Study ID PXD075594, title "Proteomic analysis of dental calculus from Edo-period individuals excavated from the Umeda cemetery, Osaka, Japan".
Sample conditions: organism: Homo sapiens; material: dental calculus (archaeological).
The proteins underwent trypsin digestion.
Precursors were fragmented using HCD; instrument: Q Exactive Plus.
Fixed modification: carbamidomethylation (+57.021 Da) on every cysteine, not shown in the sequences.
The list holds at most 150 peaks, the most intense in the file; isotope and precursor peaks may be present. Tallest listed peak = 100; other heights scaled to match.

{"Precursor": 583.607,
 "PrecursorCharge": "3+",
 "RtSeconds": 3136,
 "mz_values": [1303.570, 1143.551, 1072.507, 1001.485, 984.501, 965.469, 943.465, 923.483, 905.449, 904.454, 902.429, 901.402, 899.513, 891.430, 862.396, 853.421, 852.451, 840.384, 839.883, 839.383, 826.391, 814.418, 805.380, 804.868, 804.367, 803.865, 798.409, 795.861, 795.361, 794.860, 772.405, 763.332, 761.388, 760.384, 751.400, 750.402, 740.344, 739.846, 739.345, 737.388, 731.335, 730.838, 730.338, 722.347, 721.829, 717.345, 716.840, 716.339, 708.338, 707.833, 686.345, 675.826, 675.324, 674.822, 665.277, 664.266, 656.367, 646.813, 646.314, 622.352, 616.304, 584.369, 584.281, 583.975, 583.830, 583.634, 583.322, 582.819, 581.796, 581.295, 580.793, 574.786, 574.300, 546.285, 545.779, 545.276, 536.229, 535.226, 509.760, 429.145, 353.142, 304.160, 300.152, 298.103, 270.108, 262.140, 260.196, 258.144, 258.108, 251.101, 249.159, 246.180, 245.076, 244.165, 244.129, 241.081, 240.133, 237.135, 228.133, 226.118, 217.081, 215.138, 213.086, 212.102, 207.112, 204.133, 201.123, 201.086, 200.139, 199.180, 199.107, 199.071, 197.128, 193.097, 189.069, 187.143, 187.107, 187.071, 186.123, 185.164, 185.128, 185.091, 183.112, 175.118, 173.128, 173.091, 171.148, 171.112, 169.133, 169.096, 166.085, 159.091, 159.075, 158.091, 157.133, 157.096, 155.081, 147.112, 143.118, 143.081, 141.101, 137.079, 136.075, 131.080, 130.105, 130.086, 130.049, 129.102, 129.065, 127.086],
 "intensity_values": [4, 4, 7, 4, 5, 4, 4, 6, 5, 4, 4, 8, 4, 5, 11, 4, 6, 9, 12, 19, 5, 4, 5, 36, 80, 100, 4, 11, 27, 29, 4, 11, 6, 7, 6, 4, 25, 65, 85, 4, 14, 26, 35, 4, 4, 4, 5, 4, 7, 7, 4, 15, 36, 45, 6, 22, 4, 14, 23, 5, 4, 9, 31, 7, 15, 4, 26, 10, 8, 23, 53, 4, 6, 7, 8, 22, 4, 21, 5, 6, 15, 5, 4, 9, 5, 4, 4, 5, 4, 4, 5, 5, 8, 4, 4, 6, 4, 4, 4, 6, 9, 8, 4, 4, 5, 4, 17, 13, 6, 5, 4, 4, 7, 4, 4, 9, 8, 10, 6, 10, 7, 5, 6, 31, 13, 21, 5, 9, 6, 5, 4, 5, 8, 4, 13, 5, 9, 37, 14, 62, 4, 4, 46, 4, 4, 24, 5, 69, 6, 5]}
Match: AAEEGMAARVVEACER (0.99)
Modified residues: only the fixed ones; Chemical formula: C69H117N23O26S2; Bonds covered: 14 of 15; Precursor neutral mass: 1747.799 Da
Ions assigned: 175.12: y1; 304.16: y2; 535.23: y4; 664.27: y5; 763.33: y6; 862.40: y7; 509.76: y8++; 545.28: y9++; 580.79: y10++; 646.31: y11++; 674.82: y12++; 739.35: y13++; 803.87: y14++; 839.38: y15++; 143.08: b2; 158.09: y1-NH3; 1001.49: y8-NH3; 1072.51: y9-NH3; 1143.55: y10-NH3; 730.34: y13-H2O++; 794.86: y14-H2O++; 244.13: a3; 159.08: internal-EG-CO; 173.09: internal-AE-CO; 187.07: internal-EG; 189.07: internal-GM; 201.09: internal-AE; 300.15: internal-VEA; 536.23: y4 isotope; 545.78: y9++ isotope; 546.29: y9++ 2nd isotope; 581.30: y10++ isotope; 581.80: y10++ 2nd isotope; 646.81: y11++ isotope; 675.32: y12++ isotope; 675.83: y12++ 2nd isotope; 730.84: y13-H2O++ isotope; 731.34: y13-H2O++ 2nd isotope; 739.85: y13++ isotope; 740.34: y13++ 2nd isotope; 795.36: y14-H2O++ isotope; 795.86: y14-H2O++ 2nd isotope; 804.37: y14++ isotope; 804.87: y14++ 2nd isotope; 839.88: y15++ isotope; 840.38: y15++ 2nd isotope